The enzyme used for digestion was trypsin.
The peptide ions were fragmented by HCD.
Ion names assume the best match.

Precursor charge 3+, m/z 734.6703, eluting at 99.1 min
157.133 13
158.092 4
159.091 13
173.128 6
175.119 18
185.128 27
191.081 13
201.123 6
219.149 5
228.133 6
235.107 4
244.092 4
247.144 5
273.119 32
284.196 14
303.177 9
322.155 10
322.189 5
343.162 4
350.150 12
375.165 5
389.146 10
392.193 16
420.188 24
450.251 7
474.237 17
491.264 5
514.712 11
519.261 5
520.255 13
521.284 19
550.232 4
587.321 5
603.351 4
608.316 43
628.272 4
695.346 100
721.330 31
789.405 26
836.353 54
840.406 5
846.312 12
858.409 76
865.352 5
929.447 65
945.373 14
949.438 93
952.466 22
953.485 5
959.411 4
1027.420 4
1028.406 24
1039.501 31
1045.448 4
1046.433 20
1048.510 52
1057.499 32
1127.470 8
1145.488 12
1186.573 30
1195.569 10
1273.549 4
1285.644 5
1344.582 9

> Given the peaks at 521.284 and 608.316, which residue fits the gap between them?
Between the peaks lies a gap of 87.032, matching serine (S), for which the residue mass is 87.032.

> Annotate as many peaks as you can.
175.119 y1
322.189 y2
450.251 y3
521.284 y4
608.316 y5
695.346 y6
858.409 y7
929.447 y8
1057.499 y9
350.150 b2
846.312 b6
945.373 b7
1145.488 b9
1273.549 b10
1344.582 b11
158.092 y1-NH3
840.406 y7-H2O
1039.501 y9-H2O
520.255 y9-H2O^2+
1028.406 b8-H2O
514.712 b8-H2O^2+
1127.470 b9-H2O
628.272 b10-H2O^2+
322.155 a2
173.128 int VT-CO
201.123 int VT
228.133 int VQ
235.107 int AY
159.091 imm(W)

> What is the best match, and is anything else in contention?
YWEN(deam)HDVTVQAYSSAQFR, 95%

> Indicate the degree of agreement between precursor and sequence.
The m/z should be 734.6677 in theory, so the error is +3.5 ppm.

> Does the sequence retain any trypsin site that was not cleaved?
There are none.

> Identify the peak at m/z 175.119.
Peak m/z 175.119 -> y1: the last residue (R), charge 1+.

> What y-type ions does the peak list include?
y1, y2, y3, y4, y5, y6, y7, y8 and y9.